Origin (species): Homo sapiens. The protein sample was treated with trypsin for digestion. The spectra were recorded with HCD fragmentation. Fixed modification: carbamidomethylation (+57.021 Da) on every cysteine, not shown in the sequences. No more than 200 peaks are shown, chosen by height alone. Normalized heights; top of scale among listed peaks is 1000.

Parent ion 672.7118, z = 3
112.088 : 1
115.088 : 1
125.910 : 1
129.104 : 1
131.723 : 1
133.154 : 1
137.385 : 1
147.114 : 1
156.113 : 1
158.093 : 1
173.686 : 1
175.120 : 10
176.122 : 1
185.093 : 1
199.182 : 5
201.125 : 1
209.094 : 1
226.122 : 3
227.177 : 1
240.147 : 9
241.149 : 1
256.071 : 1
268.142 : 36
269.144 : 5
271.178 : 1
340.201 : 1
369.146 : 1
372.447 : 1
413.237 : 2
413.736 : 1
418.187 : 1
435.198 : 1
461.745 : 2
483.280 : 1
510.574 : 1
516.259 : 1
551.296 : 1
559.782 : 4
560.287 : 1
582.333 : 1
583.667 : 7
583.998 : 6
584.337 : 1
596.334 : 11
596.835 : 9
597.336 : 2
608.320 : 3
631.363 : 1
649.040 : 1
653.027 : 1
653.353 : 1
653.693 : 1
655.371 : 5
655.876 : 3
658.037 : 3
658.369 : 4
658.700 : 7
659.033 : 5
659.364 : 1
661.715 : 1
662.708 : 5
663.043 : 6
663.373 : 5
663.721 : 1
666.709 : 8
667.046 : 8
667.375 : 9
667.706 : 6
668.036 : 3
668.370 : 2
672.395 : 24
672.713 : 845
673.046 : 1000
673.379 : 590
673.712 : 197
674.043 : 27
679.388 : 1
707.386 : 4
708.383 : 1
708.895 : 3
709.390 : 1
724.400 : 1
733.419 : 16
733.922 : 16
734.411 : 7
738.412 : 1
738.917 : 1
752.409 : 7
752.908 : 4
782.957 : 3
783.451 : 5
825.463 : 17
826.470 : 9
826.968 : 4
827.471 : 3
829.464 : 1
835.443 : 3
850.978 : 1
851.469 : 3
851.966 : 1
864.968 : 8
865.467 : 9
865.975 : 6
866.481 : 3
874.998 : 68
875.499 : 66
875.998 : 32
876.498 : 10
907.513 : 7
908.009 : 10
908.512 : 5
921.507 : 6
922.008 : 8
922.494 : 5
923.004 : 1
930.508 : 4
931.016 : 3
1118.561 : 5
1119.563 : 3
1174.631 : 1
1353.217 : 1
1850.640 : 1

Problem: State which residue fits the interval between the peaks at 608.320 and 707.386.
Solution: Gap of 99.066 observed, consistent with residue mass 99.068 for valine (V).

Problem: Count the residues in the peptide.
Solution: Number of residues: 18.

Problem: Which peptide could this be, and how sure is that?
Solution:
1. (pyro)-QRPSVGVQSLRPQSPQLR: 99%

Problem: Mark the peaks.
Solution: y1 = 175.120; y7 = 825.463; y7++ = 413.237; y11++ = 655.371; y13++ = 733.419; y14++ = 782.957; y16++ = 874.998; y16+++ = 583.667; b2 = 268.142; b5 = 551.296; b6 = 608.320; b7 = 707.386; b8 = 835.443; b9++ = 461.745; b11++ = 596.334; b13++ = 708.895; b14++ = 752.409; b16++ = 864.968; b17++ = 921.507; y1-NH3 = 158.093; y2-NH3 = 271.178; y5-H2O = 582.333; b4-NH3 = 435.198; b11-NH3 = 1174.631; a2 = 240.147; a7 = 679.388; precursor-H2O+++ = 666.709; precursor+++ = 672.713; internal PS = 185.093; internal SL = 201.125; internal PQ = 226.122; imm R-NH3 = 112.088; y1 isotope = 176.122; a2 isotope = 241.149; b2 isotope = 269.144; y7++ isotope = 413.736; y16+++ isotope = 583.998; y16+++ 2nd isotope = 584.337; b11++ isotope = 596.835; b11++ 2nd isotope = 597.336; y11++ isotope = 655.876; precursor-H2O+++ isotope = 667.046; precursor-H2O+++ 2nd isotope = 667.375; precursor-H2O+++ 3rd isotope = 667.706; precursor+++ isotope = 673.046; precursor+++ 2nd isotope = 673.379; precursor+++ 3rd isotope = 673.712; b7 isotope = 708.383; y13++ isotope = 733.922; b14++ isotope = 752.908; y7 isotope = 826.470; y7 2nd isotope = 827.471; b16++ isotope = 865.467; b16++ 2nd isotope = 865.975; b16++ 3rd isotope = 866.481; y16++ isotope = 875.499; y16++ 2nd isotope = 875.998; y16++ 3rd isotope = 876.498; b17++ isotope = 922.008